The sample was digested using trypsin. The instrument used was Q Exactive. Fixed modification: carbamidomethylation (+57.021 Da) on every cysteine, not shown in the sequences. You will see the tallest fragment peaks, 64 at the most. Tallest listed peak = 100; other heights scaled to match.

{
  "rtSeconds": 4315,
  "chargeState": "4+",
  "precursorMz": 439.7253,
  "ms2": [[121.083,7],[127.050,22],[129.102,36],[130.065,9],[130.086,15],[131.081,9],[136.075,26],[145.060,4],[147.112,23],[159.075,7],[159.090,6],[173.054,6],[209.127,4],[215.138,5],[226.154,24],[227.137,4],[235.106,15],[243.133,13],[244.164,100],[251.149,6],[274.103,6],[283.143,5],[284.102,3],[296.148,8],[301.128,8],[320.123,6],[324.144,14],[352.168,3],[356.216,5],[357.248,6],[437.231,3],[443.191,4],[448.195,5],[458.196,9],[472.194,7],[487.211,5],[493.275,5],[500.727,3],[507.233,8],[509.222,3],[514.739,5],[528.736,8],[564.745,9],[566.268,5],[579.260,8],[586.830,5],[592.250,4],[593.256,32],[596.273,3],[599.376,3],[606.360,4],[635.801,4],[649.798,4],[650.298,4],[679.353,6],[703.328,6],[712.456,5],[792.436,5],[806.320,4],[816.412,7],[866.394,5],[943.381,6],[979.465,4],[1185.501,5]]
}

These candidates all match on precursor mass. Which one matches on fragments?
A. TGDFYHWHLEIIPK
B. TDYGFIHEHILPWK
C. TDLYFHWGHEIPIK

A, i.e. TGDFYHWHLEIIPK. Matched b and y ions stand at 9 for A, 2 for B and 4 for C.

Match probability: 99%
Ion assignments: 129.102 = y1-H2O, 130.086 = y1-NH3, 131.081 = a2, 136.075 = immonium Y, 147.112 = y1, 159.075 = b2, 159.090 = immonium W, 226.154 = y2-H2O, 227.137 = y2-NH3, 244.164 = y2, 274.103 = b3, 320.123 = internal GDF, 356.216 = internal LEI, 357.248 = y3, 437.231 = internal WHL, 448.195 = internal FYH, 493.275 = internal HLEI, 566.268 = internal WHLE, 579.260 = b9++, 586.830 = y9++, 599.376 = y5, 712.456 = y6